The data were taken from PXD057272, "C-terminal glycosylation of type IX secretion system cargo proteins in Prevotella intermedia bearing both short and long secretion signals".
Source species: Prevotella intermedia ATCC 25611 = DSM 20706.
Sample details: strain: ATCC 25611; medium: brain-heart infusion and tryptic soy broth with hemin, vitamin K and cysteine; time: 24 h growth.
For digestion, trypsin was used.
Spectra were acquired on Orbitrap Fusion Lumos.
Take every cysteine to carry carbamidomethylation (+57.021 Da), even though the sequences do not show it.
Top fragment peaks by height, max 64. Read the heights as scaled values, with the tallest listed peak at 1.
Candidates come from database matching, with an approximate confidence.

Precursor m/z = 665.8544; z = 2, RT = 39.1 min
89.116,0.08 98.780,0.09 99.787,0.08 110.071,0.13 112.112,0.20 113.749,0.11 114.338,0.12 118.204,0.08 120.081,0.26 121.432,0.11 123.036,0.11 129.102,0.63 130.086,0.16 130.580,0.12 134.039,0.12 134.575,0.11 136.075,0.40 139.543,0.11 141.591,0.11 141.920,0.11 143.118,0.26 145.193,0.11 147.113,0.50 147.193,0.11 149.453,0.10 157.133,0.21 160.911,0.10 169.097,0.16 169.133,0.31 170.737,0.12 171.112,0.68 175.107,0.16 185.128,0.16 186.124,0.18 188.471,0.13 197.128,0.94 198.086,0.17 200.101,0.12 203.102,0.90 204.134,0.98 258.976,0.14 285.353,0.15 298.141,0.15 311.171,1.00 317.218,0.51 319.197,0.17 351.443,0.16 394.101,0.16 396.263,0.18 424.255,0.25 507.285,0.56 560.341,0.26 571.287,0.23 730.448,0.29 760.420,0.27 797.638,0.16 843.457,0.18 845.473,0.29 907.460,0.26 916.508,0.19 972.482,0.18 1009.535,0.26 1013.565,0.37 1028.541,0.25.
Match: [Delta:H(2)C(2)]-LGNLM[Oxidation]NSEIIGK
ID confidence: 90%
Precursor error: -1.5 ppm
Intensity explained: 42%
Protein match: Phosphatidylglycerol--prolipoprotein diacylglyceryl transferase (lgt, A0A1P8JIK7)
Protein positions: 158-169
Measured neutral mass: 1329.694 Da
Residues whose order the peaks leave open: L1-G2, N6-I9
Explained peaks: y1+ (147.113); y2+ (204.134); y3+ (317.218); y7+ (760.420); y8+ (907.460); b2+ (197.128); b3+ (311.171); b4+ (424.255); b5+ (571.287); y1-H2O+ (129.102); y1-NH3+ (130.086); y2-H2O+ (186.124); y8-CH4SO+ (843.457); a1+ (112.112); a2+ (169.133); a4+ (396.263)